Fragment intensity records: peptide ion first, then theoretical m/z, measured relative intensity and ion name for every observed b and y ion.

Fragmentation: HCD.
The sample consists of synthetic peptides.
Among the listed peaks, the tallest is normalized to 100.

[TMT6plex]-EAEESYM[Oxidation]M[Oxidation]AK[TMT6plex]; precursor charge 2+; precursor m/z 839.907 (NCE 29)
359.21 77 b1
376.28 69 y1
430.25 38 b2
447.31 31 y2
559.29 69 b3
594.35 23 y3
688.34 100 b4
741.38 23 y4
904.45 8 y5
938.43 38 b6
991.48 38 y6
1085.47 23 b7
1120.52 31 y7
1249.56 23 y8
1303.54 23 b9
1320.60 31 y9

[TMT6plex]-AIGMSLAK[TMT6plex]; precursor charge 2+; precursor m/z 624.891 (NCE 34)
301.21 100 b1
376.28 52 y1
414.29 66 b2
447.31 44 y2
471.31 34 b3
474.79 1 y7++
560.40 24 y3
602.35 35 b4
647.43 50 y4
689.39 31 b5
778.47 21 y5
802.47 30 b6
835.49 90 y6
873.51 25 b7
948.57 55 y7

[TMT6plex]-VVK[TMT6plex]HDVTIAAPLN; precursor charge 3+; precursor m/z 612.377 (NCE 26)
133.06 10 y1
246.14 1 y2
343.20 32 y3
414.23 4 y4
519.33 4 b5++
568.86 4 b6++
598.36 2 y6
619.39 7 b7++
675.93 11 b8++
711.45 30 b9++
746.97 100 b10++
795.49 2 b11++
852.03 13 b12++

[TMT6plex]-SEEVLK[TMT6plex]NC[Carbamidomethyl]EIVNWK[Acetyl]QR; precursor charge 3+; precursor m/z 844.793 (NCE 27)
175.12 72 y1
303.18 15 y2
317.20 19 b1
446.24 32 b2
473.28 20 y3
572.85 59 b6++
575.29 39 b3
629.87 41 b7++
674.36 31 b4
709.89 26 b8++
773.41 33 y5
774.41 100 b9++
830.95 54 b10++
872.47 33 y6
873.47 39 y11++
880.49 44 b11++
937.51 35 b12++
979.55 8 y13++
1030.55 11 b13++
1044.07 10 y14++
1108.59 8 y15++
1114.60 8 y8
1179.63 18 b15++
1274.63 6 y9
1388.67 8 y10